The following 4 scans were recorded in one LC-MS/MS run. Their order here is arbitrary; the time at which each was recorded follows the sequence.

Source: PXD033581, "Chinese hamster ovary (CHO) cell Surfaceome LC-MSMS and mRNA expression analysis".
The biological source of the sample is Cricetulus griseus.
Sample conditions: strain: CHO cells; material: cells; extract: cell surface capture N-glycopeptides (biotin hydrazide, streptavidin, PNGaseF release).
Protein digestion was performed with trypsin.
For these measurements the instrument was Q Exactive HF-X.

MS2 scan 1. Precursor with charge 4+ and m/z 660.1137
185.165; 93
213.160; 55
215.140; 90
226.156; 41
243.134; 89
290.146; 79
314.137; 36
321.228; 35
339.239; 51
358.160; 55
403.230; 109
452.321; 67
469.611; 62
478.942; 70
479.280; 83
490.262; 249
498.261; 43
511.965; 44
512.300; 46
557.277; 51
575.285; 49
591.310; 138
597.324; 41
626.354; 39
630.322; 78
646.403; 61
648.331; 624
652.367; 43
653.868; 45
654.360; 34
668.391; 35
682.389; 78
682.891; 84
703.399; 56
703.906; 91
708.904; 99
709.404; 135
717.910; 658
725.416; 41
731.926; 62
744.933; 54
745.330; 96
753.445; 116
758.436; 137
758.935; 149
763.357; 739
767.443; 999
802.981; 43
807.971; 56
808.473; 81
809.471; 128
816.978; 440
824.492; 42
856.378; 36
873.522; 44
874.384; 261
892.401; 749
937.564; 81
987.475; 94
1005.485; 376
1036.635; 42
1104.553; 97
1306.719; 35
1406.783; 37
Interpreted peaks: 290.146 y2+, 403.230 y3+, 490.262 y4+, 591.310 y5+, 648.331 y6+, 763.357 y7+, 892.401 y8+, 1005.485 y9+, 1104.553 y10+, 226.156 b2+, 339.239 b3+, 452.321 b4+, 646.403 b6+, 809.471 b7+, 937.564 b8+, 682.389 b12++, 717.910 b13++, 478.942 b13+++, 767.443 b14++, 511.965 b14+++, 816.978 b15++, 873.522 b16++, 630.322 y6-H2O+, 874.384 y8-H2O+, 987.475 y9-H2O+, 321.228 b3-H2O+, 708.904 b13-H2O++, 758.436 b14-H2O++, 758.935 b14-NH3++, 807.971 b15-H2O++, 185.165 internal VI-CO, 213.160 internal VI, 215.140 internal TL, 243.134 internal IE, 314.137 internal PDT, 358.160 internal IEN(deam), 597.324 internal PDTLAV, 479.280 b13+++ isotope, 512.300 b14+++ isotope, 682.891 b12++ isotope, 709.404 b13-H2O++ isotope, 808.473 b15-H2O++ isotope
Leading candidate: KPILGHYKPDTLAVVIEN(deam)GTSIDR (0.99)
RT (min): 76.1

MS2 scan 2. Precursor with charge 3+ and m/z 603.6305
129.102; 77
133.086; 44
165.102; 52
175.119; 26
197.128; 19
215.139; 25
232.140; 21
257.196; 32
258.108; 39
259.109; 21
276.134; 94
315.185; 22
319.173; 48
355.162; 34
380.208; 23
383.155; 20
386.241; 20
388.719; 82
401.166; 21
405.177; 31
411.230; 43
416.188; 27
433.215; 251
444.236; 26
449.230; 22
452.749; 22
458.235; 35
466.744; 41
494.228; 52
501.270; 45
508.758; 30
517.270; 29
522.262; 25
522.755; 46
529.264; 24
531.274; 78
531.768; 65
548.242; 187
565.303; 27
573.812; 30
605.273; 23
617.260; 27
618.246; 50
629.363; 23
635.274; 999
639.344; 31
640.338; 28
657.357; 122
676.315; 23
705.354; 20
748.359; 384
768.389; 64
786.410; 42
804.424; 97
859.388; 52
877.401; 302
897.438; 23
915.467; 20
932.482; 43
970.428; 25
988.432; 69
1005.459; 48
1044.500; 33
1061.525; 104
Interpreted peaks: 175.119 y1+, 232.140 y2+, 319.173 y3+, 433.215 y4+, 548.242 y5+, 635.274 y6+, 748.359 y7+, 877.401 y8+, 1005.459 y9+, 257.196 b2+, 129.102 b2++, 386.241 b3+, 501.270 b4+, 657.357 b6+, 804.424 b7+, 932.482 b8+, 466.744 b8++, 1061.525 b9+, 416.188 y4-NH3+, 617.260 y6-H2O+, 618.246 y6-NH3+, 859.388 y8-H2O+, 988.432 y9-NH3+, 494.228 y9-H2O++, 639.344 b6-H2O+, 786.410 b7-H2O+, 458.235 b8-NH3++, 1044.500 b9-NH3+, 522.262 b9-H2O++, 522.755 b9-NH3++, 629.363 a6+, 258.108 internal QE, 276.134 internal FQ, 401.166 internal EN(deam)GV, 405.177 internal FQE
Leading candidate: KKEN(deam)GVFQEISN(deam)NSGR (0.90)
RT (min): 52.4

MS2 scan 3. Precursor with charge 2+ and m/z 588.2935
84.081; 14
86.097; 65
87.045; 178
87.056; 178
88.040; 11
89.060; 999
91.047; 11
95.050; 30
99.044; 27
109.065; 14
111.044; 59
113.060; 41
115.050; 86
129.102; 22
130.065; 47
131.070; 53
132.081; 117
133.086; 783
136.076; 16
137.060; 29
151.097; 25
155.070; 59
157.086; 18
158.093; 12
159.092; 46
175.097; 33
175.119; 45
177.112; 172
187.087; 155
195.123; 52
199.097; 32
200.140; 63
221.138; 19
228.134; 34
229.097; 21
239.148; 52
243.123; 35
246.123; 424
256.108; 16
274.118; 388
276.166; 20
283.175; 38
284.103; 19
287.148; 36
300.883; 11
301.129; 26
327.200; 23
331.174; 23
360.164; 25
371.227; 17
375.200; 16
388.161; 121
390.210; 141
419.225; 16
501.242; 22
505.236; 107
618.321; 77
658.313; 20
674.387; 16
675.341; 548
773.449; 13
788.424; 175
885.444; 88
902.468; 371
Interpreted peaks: 175.119 y1+, 276.166 y2+, 390.210 y3+, 505.236 y4+, 618.321 y5+, 675.341 y6+, 788.424 y7+, 902.468 y8+, 274.118 b2+, 388.161 b3+, 501.242 b4+, 158.093 y1-NH3+, 658.313 y6-NH3+, 885.444 y8-NH3+, 256.108 b2-H2O+, 246.123 a2+, 360.164 a3+, 200.140 internal NL-CO, 228.134 internal NL, 301.129 internal WN, 86.097 imm L/I, 87.056 imm N, 159.092 imm W
Leading candidate: SWNLGLN(deam)NTR (0.98)
RT (min): 57.5

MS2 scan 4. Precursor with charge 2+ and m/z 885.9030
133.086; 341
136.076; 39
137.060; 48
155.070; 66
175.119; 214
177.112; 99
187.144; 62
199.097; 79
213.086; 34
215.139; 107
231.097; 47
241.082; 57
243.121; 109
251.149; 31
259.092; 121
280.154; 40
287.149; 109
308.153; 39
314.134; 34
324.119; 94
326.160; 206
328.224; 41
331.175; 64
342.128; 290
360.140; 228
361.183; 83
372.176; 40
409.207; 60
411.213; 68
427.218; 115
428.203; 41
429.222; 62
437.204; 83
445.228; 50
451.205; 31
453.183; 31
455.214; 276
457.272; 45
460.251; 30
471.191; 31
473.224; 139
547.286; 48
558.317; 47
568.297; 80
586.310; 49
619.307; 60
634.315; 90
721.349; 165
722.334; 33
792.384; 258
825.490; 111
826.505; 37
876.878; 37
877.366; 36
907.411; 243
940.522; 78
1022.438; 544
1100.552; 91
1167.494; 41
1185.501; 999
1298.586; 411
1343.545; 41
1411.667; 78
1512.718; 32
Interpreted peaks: 175.119 y1+, 361.183 y3+, 460.251 y4+, 547.286 y5+, 634.315 y6+, 721.349 y7+, 792.384 y8+, 907.411 y9+, 1022.438 y10+, 1185.501 y11+, 1298.586 y12+, 1411.667 y13+, 1512.718 y14+, 259.092 b2+, 360.140 b3+, 473.224 b4+, 586.310 b5+, 1167.494 y11-H2O+, 241.082 b2-H2O+, 342.128 b3-H2O+, 455.214 b4-H2O+, 568.297 b5-H2O+, 231.097 a2+, 445.228 a4+, 558.317 a5+, 187.144 internal TL-CO, 215.139 internal TL, 328.224 internal TLL, 136.076 imm Y
Leading candidate: EETLLYDN(deam)ASSSVADR (0.99)
RT (min): 49.0